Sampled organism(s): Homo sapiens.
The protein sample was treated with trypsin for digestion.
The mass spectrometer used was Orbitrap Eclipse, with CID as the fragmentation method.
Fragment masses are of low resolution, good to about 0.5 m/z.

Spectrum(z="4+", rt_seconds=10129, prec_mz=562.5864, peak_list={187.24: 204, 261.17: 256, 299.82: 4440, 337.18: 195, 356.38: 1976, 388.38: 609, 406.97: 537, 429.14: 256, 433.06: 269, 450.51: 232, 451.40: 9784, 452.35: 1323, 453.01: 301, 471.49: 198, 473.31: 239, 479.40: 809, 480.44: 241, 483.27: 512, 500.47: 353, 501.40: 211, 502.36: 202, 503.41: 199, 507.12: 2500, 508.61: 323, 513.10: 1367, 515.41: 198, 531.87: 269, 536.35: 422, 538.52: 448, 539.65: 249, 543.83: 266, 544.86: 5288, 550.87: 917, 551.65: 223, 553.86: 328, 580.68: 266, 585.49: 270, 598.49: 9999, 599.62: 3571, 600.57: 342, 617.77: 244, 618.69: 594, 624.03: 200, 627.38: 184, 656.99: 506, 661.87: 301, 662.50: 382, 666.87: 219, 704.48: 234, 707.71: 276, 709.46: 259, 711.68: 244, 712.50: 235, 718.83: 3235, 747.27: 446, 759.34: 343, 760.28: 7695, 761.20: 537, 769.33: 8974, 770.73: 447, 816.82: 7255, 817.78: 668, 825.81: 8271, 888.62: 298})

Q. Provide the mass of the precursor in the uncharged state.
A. 2246.316 Da. Working: subtract the proton mass 1.00728 from the m/z, then multiply by 4.

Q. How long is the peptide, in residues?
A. It contains 14 residues.

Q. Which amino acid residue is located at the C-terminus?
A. Lysine, written K.

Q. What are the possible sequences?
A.
* (+304.21)-DVPLVHLDEITLFK(+304.21) - confident

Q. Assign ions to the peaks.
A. y1 at 451.40 | y2 at 598.49 | y2²⁺ at 299.82 | y3²⁺ at 356.38 | y7²⁺ at 585.49 | y10²⁺ at 760.28 | y10³⁺ at 507.12 | y11²⁺ at 816.82 | y11³⁺ at 544.86 | b9²⁺ at 661.87 | b10²⁺ at 718.83 | b11²⁺ at 769.33 | b12²⁺ at 825.81 | y1 iso1 at 452.35 | y2 iso1 at 599.62

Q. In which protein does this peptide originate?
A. F-box/LRR-repeat protein 18 (FBXL18, Q96ME1), residues 693 to 706.

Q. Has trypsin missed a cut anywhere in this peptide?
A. Zero.